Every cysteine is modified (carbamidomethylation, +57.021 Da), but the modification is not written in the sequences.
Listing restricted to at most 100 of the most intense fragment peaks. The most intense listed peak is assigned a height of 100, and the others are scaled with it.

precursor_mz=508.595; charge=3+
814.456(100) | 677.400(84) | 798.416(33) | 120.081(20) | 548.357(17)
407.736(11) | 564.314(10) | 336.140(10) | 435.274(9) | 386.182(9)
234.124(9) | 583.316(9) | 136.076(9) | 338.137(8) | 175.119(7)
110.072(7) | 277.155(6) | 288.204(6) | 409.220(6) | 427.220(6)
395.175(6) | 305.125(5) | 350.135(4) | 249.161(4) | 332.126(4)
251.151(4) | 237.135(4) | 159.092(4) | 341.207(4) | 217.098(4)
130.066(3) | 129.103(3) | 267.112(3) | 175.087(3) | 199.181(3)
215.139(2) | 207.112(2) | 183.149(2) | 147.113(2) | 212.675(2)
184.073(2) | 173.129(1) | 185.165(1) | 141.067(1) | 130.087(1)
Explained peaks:
mz,ion
110.072,H immonium
120.081,F immonium
175.119,y1
234.124,a2
237.135,int VH
267.112,int HE
288.204,y2
332.126,int FSD-18
350.135,int FSD
407.736,y6^2
435.274,y3
548.357,y4
677.400,y5
814.456,y6
First choice: NFFSDVHELFLR
Reliability: 99%
Mods: none
Theoretical neutral mass: 1522.7569 Da
Intensity explained: 63%
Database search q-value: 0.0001
Protein: Mbp-1 interacting protein-2a family protein (BN1205_053335, A0A125YKI3)
Protein positions: 98-109
Residues whose order the peaks leave open: N1-V6

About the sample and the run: The study covers Homo sapiens and Toxoplasma gondii RH. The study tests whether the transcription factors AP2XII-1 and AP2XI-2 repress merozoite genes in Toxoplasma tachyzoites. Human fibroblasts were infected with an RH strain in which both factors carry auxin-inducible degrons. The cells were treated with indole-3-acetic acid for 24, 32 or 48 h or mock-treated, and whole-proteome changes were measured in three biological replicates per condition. Conditions of this sample: strain: RH AP2XII-1 mAID / AP2XI-2 mAID; material: infected human foreskin fibroblast cells; genotype: AP2XII-1 and AP2XI-2 conditional double knockdown (auxin-inducible degron); treatment: indole-3-acetic acid (AP2 depletion); time: 48 h; medium: DMEM with 10% fetal bovine serum. Proteolysis: trypsin. These spectra were measured on Q Exactive HF.